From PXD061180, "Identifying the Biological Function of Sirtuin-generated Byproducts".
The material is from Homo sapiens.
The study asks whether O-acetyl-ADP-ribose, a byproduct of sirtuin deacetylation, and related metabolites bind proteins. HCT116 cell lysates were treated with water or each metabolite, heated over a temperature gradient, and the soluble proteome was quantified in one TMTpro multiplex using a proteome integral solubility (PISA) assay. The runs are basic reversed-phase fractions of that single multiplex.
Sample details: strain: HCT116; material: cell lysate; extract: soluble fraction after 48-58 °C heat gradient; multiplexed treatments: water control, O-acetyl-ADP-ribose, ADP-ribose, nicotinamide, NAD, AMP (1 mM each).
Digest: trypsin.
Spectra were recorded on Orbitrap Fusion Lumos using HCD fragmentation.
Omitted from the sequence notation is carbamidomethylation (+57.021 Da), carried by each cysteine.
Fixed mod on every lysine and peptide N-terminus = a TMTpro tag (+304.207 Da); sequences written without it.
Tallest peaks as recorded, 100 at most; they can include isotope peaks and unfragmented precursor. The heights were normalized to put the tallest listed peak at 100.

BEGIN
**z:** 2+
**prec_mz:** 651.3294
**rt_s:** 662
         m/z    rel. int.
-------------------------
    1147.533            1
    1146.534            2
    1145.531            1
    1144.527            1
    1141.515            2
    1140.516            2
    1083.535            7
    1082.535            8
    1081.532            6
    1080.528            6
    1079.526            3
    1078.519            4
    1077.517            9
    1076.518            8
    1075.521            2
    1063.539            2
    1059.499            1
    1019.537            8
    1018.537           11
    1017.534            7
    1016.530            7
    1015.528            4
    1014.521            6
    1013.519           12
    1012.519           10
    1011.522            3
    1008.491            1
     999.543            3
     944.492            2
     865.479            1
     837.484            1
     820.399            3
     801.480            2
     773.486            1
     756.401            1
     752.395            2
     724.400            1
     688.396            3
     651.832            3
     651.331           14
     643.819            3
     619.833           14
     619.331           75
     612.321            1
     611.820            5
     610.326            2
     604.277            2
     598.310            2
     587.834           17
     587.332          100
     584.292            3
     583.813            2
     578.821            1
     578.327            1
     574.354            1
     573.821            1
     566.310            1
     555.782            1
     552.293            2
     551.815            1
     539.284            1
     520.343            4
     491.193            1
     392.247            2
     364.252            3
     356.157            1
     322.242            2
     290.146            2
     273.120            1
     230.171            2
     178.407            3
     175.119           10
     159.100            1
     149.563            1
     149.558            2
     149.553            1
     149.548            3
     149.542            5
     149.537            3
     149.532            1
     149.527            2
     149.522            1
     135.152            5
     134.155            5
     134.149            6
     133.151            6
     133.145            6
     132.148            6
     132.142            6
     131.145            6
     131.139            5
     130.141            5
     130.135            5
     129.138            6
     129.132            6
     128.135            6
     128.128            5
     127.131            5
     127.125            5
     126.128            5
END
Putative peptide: SM(+15.99)VNLM(+15.99)DR
Estimated confidence: 90%
Could also be: none
Calculated mass: 1300.6440 Da; Intensity explained: 48%; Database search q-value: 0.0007; Precursor neutral mass: 1300.644 Da; Order not shown by the fragments: V3-N4
Assignments: prec-CH4SO²⁺ 619.331 | prec²⁺ 651.331 | prec-CH4SO²⁺ 13C 619.833 | b6 13C 1013.519 | b6 1012.519 | y1 175.119 | tag reporter 131.145 | tag reporter 133.151 | tag reporter 129.138 | tag reporter 132.148 | tag reporter 133.145 | tag reporter 132.142 | b6 13C2 1014.521 | tag reporter 134.149 | tag reporter 128.135 | tag reporter 129.132 | tag reporter 127.131 | tag reporter 128.128 | tag reporter 134.155 | tag reporter 130.135 | tag reporter 131.139 | tag reporter 130.141 | tag reporter 126.128 | tag reporter 135.152 | tag reporter 127.125 | b6 13C3 1015.528 | b4-CH4SO 688.396 | prec²⁺ 13C 651.832 | a1 364.252 | b4 752.395 | b7-CH4SO 1063.539 | b5-CH4SO 801.480 | b1 392.247 | y2 290.146 | a5 837.484 | b2 539.284 | b5 865.479 | y2-NH3 273.120 | b3-CH4SO 574.354 | a4 724.400